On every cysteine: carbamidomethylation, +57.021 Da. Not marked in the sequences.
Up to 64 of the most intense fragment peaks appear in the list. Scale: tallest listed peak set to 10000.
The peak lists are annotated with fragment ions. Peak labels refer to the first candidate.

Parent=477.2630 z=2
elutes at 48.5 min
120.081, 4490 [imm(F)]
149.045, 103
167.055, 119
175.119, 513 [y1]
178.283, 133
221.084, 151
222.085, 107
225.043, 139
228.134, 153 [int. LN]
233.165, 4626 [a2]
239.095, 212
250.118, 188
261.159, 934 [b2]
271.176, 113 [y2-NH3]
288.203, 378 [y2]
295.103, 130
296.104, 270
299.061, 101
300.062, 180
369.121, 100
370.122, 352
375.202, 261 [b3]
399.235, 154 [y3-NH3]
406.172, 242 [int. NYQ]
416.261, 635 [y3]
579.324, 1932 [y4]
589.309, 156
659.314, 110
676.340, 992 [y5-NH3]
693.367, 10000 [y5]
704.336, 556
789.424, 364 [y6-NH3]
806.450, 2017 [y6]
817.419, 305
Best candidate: FLNYQLR
ID confidence: 0.99
Modifications: none
Molecular formula: C45H68N12O11
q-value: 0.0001
Measured neutral mass: 952.511 Da

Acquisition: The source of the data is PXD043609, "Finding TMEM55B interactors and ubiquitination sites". Source organism: Homo sapiens. Sample conditions: strain: U2OS; material: cells; genotype: overexpression of TMEM55B-GFP; extract: GFP immunoprecipitation, gel bands. Proteins were proteolysed with trypsin. MS instrument: Orbitrap Fusion Lumos | fragmentation: HCD.